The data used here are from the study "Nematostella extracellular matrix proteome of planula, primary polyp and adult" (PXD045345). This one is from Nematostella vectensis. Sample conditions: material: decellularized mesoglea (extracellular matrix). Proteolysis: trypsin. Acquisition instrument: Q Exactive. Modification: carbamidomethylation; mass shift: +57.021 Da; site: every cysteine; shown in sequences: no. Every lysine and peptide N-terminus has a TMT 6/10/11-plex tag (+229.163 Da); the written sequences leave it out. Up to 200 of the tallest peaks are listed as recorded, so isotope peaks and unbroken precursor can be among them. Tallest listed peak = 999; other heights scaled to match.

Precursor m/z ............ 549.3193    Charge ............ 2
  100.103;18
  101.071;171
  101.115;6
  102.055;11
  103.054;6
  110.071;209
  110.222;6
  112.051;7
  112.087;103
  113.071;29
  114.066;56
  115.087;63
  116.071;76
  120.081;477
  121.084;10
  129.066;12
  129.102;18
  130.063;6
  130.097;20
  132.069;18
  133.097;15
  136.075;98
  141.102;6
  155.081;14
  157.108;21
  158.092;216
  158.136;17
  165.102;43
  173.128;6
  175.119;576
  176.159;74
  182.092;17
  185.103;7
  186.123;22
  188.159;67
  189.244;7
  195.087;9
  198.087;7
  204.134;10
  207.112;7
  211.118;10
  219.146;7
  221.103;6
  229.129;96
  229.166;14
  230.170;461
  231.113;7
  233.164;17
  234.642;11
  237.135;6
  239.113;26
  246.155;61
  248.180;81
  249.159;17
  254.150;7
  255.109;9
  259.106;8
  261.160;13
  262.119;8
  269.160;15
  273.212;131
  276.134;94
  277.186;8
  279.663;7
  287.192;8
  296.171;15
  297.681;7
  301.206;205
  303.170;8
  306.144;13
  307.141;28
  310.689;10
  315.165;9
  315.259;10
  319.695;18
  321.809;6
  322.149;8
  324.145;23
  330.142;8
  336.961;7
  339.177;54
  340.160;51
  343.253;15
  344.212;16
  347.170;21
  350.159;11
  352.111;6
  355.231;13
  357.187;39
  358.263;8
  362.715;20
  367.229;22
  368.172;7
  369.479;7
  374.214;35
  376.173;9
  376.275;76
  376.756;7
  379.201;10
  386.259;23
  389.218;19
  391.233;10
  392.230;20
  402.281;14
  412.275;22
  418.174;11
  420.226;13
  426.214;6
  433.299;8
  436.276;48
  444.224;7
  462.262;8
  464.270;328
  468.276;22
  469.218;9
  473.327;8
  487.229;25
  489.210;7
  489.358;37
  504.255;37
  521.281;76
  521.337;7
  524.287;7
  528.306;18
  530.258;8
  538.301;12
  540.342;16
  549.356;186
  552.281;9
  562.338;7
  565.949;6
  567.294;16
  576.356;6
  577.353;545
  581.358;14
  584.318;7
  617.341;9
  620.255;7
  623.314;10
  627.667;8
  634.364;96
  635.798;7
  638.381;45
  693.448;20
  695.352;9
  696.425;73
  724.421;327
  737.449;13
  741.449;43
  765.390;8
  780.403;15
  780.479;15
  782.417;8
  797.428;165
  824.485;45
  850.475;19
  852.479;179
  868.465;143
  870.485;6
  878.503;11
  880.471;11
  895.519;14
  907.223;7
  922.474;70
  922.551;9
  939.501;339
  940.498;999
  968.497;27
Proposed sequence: AYLFQAR (firm)
Chemical formula: C49[13C]4H81N12[15N]O12; Theoretical neutral mass: 1096.6232 Da; Precursor error: +0.8 ppm; Matched intensity: 54%; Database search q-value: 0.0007; Species: Nematostella vectensis
Interpreted peaks: Q immonium at 101.071, R-NH3 immonium at 112.087, F immonium at 120.081, F immonium M+1 at 121.084, Y immonium at 136.075, y1-H2O+ at 157.108, y1-NH3+ at 158.092, y1+ at 175.119, y2-NH3+ at 229.129, tag ion at 230.170, int LF-CO at 233.164, y2+ at 246.155, int LF at 261.160, a1+ at 273.212, int FQ at 276.134, b1+ at 301.206, int FQA at 347.170, y3-NH3+ at 357.187, y3+ at 374.214, int LFQ at 389.218, a2+ at 436.276, b2+ at 464.270, y4-NH3+ at 504.255, y4+ at 521.281, int YLFQ at 552.281, b3+ at 577.353, y5-NH3+ at 617.341, y5+ at 634.364, a4+ at 696.425, b4+ at 724.421, y6-NH3+ at 780.403, y6+ at 797.428, a5+ at 824.485, b5+ at 852.479